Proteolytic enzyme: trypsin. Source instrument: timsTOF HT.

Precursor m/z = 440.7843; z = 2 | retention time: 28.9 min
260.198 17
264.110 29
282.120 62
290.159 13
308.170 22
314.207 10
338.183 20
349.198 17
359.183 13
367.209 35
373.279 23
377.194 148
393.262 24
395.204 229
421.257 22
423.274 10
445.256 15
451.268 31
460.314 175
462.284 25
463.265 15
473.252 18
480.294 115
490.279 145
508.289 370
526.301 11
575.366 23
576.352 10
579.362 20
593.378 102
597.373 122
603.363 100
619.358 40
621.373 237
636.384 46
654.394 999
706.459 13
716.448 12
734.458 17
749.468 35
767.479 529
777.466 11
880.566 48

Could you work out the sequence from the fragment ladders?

Precursor m/z 440.7843, charge 2+, neutral mass 879.554 Da.

Reading from the C-terminal end, the y series starts at water plus a proton (19.018):
y2 260.198: +241.180 = tentatively K + L/I, order unknown
y3 373.279: +113.081 = L/I
y4 460.314: +87.035 = S
y5 597.373: +137.059 = H
y6 654.394: +57.021 = G
y7 767.479: +113.085 = L/I
MH+ - last y ion: 113.08 = L/I

From a start of one proton (1.007), the b ions read from the N-terminal end:
b? 421.257: +420.250 = a gap that this step does not resolve
b? 508.289: +87.032 = S
b? 621.373: +113.084 = L/I
b? 734.458: +113.085 = L/I
From the last b ion up to MH+ less water: 128.09 = K

Match: LLGHSLIK, calculated mass 879.554 Da. The mass differences alone cannot distinguish L from I.

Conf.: high, 99%
Fragment ions: 260.198 y(2), 264.110 internal GHS-H2O, 282.120 internal GHS, 308.170 internal LGH, 314.207 internal SLI, 338.183 internal HSL, 373.279 y(3), 393.262 a(4), 395.204 internal LGHS, 421.257 b(4), 451.268 internal HSLI, 460.314 y(4), 480.294 a(5), 490.279 b(5)-H2O, 508.289 b(5), 579.362 y(5)-H2O, 593.378 a(6), 597.373 y(5), 603.363 b(6)-H2O, 621.373 b(6), 636.384 y(6)-H2O, 654.394 y(6), 706.459 a(7), 716.448 b(7)-H2O, 734.458 b(7), 749.468 y(7)-H2O, 767.479 y(7), 880.566 precursor